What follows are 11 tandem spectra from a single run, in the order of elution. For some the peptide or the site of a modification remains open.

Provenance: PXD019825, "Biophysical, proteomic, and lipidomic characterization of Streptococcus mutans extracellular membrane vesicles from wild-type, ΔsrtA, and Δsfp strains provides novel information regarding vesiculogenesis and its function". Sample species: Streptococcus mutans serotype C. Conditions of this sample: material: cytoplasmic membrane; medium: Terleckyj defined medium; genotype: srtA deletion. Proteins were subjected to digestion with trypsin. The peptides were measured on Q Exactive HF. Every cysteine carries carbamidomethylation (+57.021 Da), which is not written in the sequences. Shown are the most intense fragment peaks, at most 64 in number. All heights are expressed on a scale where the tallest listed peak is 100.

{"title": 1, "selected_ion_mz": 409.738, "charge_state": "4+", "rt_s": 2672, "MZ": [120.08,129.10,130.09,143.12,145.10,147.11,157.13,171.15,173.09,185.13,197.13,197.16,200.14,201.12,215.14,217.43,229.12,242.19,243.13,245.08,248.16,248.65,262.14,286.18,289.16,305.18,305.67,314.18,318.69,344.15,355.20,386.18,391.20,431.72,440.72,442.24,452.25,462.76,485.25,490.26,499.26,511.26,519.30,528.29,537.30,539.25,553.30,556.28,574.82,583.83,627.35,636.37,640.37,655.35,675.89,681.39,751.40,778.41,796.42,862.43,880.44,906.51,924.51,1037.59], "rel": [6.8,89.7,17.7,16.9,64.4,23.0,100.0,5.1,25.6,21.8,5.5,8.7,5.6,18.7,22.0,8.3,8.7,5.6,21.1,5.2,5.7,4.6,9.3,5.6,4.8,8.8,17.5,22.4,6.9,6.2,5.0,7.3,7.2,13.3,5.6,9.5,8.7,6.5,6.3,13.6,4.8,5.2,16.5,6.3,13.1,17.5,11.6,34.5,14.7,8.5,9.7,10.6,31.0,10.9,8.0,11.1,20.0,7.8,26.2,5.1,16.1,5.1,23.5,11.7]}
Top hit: AITALEIKDKTFGTK
Confidence: near certain
Matched intensity: 48% | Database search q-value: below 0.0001 | Order not fixed by the main ion series: A1-I2
Annotated peaks:
m/z 147.11: y1
m/z 248.16: y2
m/z 305.18: y3
m/z 452.25: y4
m/z 553.30: y5
m/z 681.39: y6
m/z 796.42: y7
m/z 924.51: y8
m/z 462.76: y8++
m/z 1037.59: y9
m/z 519.30: y9++
m/z 583.83: y10++
m/z 640.37: y11++
m/z 675.89: y12++
m/z 185.13: b2
m/z 286.18: b3
m/z 129.10: y1-H2O
m/z 130.09: y1-NH3
m/z 778.41: y7-H2O
m/z 906.51: y8-H2O
m/z 574.82: y10-H2O++
m/z 157.13: a2
m/z 120.08: F immonium

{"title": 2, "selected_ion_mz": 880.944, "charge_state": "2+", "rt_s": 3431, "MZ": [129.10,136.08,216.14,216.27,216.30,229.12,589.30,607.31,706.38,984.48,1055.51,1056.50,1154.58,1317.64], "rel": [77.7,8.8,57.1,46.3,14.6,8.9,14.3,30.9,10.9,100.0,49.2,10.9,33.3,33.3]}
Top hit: DLSKYVAPGYTYNAAK
Confidence: very likely
Matched intensity: 86% | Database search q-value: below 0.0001 | Order not fixed by the main ion series: D1-L2, S3-K4, P8-K16
Annotated peaks:
m/z 984.48: y9
m/z 1055.51: y10
m/z 1154.58: y11
m/z 1317.64: y12
m/z 229.12: b2
m/z 607.31: b5
m/z 706.38: b6
m/z 129.10: y1-H2O
m/z 589.30: b5-H2O
m/z 216.14: internal-SK
m/z 136.08: Y immonium

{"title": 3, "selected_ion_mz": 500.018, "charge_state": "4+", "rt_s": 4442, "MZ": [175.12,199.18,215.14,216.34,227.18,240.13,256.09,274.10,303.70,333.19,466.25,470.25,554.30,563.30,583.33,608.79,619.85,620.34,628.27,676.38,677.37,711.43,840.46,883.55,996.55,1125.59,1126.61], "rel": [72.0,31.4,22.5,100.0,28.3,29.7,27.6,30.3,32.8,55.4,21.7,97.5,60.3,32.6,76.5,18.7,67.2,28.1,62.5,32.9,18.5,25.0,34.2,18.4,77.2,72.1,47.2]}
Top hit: GAGTDMIIIEGVEKLHGTR
Confidence: near certain
Matched intensity: 68% | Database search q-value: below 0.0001 | Order not fixed by the main ion series: G1-I7, G11-V12, E13-K14, G17-T18
Annotated peaks:
m/z 175.12: y1
m/z 333.19: y3
m/z 470.25: y4
m/z 583.33: y5
m/z 840.46: y7
m/z 996.55: y9
m/z 1125.59: y10
m/z 563.30: y10++
m/z 619.85: y11++
m/z 676.38: y12++
m/z 554.30: y10-H2O++
m/z 628.27: b7-H2O
m/z 199.18: internal-II-CO
m/z 227.18: internal-II
m/z 274.10: internal-GTD

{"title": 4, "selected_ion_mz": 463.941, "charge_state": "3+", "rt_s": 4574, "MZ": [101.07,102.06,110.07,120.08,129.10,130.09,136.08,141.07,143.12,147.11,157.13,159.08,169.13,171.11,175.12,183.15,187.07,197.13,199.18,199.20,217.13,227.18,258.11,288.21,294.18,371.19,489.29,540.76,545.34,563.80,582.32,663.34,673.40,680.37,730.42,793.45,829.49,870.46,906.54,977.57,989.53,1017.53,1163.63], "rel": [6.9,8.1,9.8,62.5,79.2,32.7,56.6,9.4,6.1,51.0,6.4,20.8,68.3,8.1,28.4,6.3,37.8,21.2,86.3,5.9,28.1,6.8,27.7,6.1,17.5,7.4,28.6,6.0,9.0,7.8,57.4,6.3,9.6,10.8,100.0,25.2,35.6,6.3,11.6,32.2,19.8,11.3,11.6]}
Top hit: IIGEALIRETFK
Confidence: near certain
Matched intensity: 58% | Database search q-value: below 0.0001 | Order not fixed by the main ion series: G3-E4, R8-T10
Annotated peaks:
m/z 147.11: y1
m/z 294.18: y2
m/z 680.37: y5
m/z 793.45: y6
m/z 906.54: y7
m/z 977.57: y8
m/z 489.29: y8++
m/z 1163.63: y10
m/z 582.32: y10++
m/z 227.18: b2
m/z 129.10: y1-H2O
m/z 130.09: y1-NH3
m/z 663.34: y5-NH3
m/z 199.18: a2
m/z 143.12: internal-IG-CO
m/z 159.08: internal-GE-CO
m/z 171.11: internal-IG
m/z 187.07: internal-GE
m/z 258.11: internal-GEA
m/z 371.19: internal-IGEA
m/z 102.06: E immonium
m/z 120.08: F immonium

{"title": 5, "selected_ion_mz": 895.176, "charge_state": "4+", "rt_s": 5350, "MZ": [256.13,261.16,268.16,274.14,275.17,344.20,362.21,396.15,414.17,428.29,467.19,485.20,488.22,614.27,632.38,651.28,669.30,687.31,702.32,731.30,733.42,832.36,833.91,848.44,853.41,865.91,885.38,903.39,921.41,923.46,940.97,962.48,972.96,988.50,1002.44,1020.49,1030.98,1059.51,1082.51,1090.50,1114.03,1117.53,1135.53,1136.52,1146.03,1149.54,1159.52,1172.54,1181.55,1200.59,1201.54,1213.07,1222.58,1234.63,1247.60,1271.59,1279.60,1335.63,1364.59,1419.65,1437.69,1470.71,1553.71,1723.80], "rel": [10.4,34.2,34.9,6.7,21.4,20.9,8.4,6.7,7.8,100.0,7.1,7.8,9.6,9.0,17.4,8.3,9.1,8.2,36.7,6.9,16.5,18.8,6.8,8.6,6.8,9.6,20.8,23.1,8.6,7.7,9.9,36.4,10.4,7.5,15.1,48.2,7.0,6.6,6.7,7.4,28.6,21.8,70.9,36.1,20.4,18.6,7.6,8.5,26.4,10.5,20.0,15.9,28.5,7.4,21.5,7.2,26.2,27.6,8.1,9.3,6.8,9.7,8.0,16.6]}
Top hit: TATYSYYAVPVAGSSDTLLM[Oxidation]TAYM[Oxidation]TNRNEVAGK
Confidence: very likely
Matched intensity: 42% | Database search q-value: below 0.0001 | Order not fixed by the main ion series: T1-T3, Y4-Y6, Y7-A8, G13-D16, T17-L18, L19-M20, T21-Y23, T25-V30, A31-K33
Annotated peaks:
m/z 275.17: y3
m/z 988.50: y9
m/z 1135.53: y10
m/z 1470.71: y13
m/z 865.91: y15++
m/z 972.96: y17++
m/z 1146.03: y21++
m/z 1181.55: y22++
m/z 1279.60: y24++
m/z 853.41: y24+++
m/z 274.14: b3
m/z 687.31: b6
m/z 921.41: b8
m/z 1117.53: b10
m/z 833.91: y15-CH4SO++
m/z 1114.03: y21-CH4SO++
m/z 1172.54: y22-H2O++
m/z 1222.58: y23-NH3++
m/z 1437.69: y27-NH3++
m/z 256.13: b3-H2O
m/z 669.30: b6-H2O
m/z 832.36: b7-H2O
m/z 903.39: b8-H2O
m/z 1002.44: b9-H2O
m/z 268.16: internal-AVP
m/z 396.15: internal-YSY-H2O
m/z 414.17: internal-YSY
m/z 485.20: internal-SYYA

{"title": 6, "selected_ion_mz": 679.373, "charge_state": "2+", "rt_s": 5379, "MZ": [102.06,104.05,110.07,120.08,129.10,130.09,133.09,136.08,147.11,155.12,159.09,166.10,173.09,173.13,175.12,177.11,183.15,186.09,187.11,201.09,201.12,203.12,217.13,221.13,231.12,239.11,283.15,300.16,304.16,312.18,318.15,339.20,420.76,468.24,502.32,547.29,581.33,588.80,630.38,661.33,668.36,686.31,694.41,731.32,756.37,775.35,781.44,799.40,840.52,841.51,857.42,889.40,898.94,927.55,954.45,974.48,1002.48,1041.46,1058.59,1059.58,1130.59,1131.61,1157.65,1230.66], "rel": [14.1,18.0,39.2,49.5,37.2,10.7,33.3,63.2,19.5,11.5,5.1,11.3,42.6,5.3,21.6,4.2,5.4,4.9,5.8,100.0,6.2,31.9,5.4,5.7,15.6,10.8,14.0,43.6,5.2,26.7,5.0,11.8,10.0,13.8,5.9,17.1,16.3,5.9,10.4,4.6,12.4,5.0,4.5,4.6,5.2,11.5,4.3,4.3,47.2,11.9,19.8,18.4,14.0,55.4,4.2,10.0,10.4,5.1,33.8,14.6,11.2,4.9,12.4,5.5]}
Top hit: AEVMSPLQELIK
Confidence: near certain
Matched intensity: 45% | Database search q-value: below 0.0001 | Order not fixed by the main ion series: A1-E2, P6-L7, E9-I11
Annotated peaks:
m/z 147.11: y1
m/z 502.32: y4
m/z 630.38: y5
m/z 840.52: y7
m/z 420.76: y7++
m/z 927.55: y8
m/z 1058.59: y9
m/z 201.09: b2
m/z 300.16: b3
m/z 129.10: y1-H2O
m/z 130.09: y1-NH3
m/z 173.09: a2
m/z 318.15: internal-VMS
m/z 339.20: internal-PLQ
m/z 468.24: internal-PLQE
m/z 581.33: internal-PLQEL
m/z 694.41: internal-PLQELI
m/z 102.06: E immonium
m/z 104.05: M immonium

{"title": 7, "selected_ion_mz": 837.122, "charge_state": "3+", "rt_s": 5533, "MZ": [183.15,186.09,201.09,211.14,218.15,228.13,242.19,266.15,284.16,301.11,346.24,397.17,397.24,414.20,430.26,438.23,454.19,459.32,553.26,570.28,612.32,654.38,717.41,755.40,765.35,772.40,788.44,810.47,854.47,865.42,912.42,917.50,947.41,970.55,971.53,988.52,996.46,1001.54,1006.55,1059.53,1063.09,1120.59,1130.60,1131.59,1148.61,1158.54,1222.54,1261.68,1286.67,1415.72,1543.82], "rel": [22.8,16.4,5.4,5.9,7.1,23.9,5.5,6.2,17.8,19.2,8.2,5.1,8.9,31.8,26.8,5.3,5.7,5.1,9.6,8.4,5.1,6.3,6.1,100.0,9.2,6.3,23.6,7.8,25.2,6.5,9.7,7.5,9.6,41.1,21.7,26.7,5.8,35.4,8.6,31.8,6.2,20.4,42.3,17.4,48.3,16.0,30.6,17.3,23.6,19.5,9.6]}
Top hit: GLVDNAPSVLKEGVAAAEAEELKAK
Confidence: near certain
Matched intensity: 38% | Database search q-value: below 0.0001 | Order not fixed by the main ion series: G1-V3, N5-A6, P7-L10, G13-V14, A24-K25
Annotated peaks:
m/z 218.15: y2
m/z 346.24: y3
m/z 459.32: y4
m/z 717.41: y6
m/z 788.44: y7
m/z 917.50: y8
m/z 988.52: y9
m/z 1130.60: y11
m/z 1286.67: y13
m/z 1415.72: y14
m/z 1543.82: y15
m/z 772.40: y15++
m/z 970.55: y19++
m/z 1063.09: y21++
m/z 1120.59: y22++
m/z 570.28: b6
m/z 612.32: b12++
m/z 553.26: b6-NH3
m/z 242.19: a3
m/z 266.15: internal-PSV-H2O
m/z 284.16: internal-PSV
m/z 301.11: internal-DNA
m/z 397.24: internal-PSVL
m/z 654.38: internal-PSVLKE
Likely interfering peptide: INADIFFVPNNPVSK/2 at m/z 837.95, with b2 228.13, b4 414.20, y4 430.26, y7 755.40, y8 854.47, y9 1001.54, y10 1148.61, y11 1261.68

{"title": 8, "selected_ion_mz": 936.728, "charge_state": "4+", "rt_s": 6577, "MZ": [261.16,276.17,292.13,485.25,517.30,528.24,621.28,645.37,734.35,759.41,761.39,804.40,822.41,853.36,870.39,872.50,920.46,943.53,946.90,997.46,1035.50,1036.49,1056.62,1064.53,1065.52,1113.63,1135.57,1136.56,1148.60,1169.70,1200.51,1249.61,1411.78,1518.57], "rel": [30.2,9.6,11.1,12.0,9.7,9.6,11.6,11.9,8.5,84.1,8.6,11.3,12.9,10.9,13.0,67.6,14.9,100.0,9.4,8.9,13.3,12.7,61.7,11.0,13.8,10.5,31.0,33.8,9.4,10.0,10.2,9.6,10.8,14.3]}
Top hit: LDDNADNLSDQVSYQLEVANKNQLLAINQQLTR
Confidence: toss-up
Could also be: LDNNADNLSDQVSYQLEVANKNQLLAINQQLTR with an M+1 precursor (toss-up)
More than one peptide fits the precursor and some of the fragments.
Annotated peaks for the leading candidate:
m/z 276.17: y2
m/z 517.30: y4
m/z 645.37: y5
m/z 759.41: y6
m/z 872.50: y7
m/z 943.53: y8
m/z 1056.62: y9
m/z 1169.70: y10
m/z 1411.78: y12
m/z 853.36: b8-H2O
m/z 292.13: internal-YQ

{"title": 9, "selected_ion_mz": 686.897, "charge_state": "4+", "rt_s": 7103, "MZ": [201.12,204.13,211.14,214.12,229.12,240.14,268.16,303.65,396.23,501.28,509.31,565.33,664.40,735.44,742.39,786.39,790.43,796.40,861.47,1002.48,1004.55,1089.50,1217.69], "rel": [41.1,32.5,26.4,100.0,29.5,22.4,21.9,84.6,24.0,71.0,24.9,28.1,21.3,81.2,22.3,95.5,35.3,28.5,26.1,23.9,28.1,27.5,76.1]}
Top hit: NVVTLPLGPVISTHVGPNTLAVFTIGK
Confidence: very likely
Matched intensity: 49% | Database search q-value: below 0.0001 | Order not fixed by the main ion series: N1-V2, V3-V15, G16-L20, F23-I25, G26-K27
Annotated peaks:
m/z 204.13: y2
m/z 565.33: y5
m/z 664.40: y6
m/z 735.44: y7
m/z 1217.69: y12
m/z 214.12: b2
m/z 201.12: y4-NH3++
m/z 396.23: b4-H2O
m/z 509.31: b5-H2O
m/z 211.14: internal-LP
m/z 268.16: internal-PLG

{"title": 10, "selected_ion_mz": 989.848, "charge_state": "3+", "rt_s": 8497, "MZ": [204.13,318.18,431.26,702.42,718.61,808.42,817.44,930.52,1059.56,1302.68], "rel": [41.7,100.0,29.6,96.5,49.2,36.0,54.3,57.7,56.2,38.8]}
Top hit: TTLFNLLTGVYEPSEGSVELDGTLLNGK
Confidence: very likely
Matched intensity: 91% | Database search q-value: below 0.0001 | Order not fixed by the main ion series: T1-E12, P13-E15, G16-V18, G22-L24, G27-K28
Annotated peaks:
m/z 204.13: y2
m/z 318.18: y3
m/z 431.26: y4
m/z 702.42: y7
m/z 817.44: y8
m/z 930.52: y9
m/z 1059.56: y10
m/z 1302.68: y13
m/z 808.42: y16++

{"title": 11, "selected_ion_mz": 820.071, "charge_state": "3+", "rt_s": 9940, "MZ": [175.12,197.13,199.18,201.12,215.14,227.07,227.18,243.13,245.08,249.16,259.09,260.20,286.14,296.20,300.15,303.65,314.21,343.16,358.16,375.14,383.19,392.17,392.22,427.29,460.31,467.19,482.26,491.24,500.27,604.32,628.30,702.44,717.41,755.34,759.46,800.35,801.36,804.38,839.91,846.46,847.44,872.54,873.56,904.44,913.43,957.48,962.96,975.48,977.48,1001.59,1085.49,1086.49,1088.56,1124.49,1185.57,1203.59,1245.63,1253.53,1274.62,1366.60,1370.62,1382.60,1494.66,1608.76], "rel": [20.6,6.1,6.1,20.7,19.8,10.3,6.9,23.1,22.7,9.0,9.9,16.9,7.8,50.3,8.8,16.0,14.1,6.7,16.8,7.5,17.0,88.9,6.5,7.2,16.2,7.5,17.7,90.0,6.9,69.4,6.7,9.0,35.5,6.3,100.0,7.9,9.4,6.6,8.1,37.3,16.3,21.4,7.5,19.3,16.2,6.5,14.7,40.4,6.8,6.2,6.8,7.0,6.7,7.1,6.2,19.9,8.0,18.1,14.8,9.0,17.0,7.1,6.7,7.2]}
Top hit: IYGDFFGIGDVADIEELLVGCR
Confidence: near certain
Matched intensity: 54% | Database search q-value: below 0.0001 | Order not fixed by the main ion series: I1-G7, G9-D10, G20-C21
Annotated peaks:
m/z 175.12: y1
m/z 392.17: y3
m/z 491.24: y4
m/z 604.32: y5
m/z 717.41: y6
m/z 846.46: y7
m/z 975.48: y8
m/z 1088.56: y9
m/z 1203.59: y10
m/z 1274.62: y11
m/z 800.35: b7
m/z 913.43: b8
m/z 1085.49: b10
m/z 1370.62: b13
m/z 375.14: y3-NH3
m/z 957.48: y8-H2O
m/z 1185.57: y10-H2O
m/z 249.16: a2
m/z 199.18: internal-LL-CO
m/z 215.14: internal-IE-CO
m/z 227.18: internal-LL
m/z 243.13: internal-IE
m/z 259.09: internal-EE
m/z 286.14: internal-IGD
m/z 300.15: internal-ADI
m/z 343.16: internal-GIGD
m/z 358.16: internal-DIE
m/z 467.19: internal-GDFF
m/z 1086.49: b10 isotope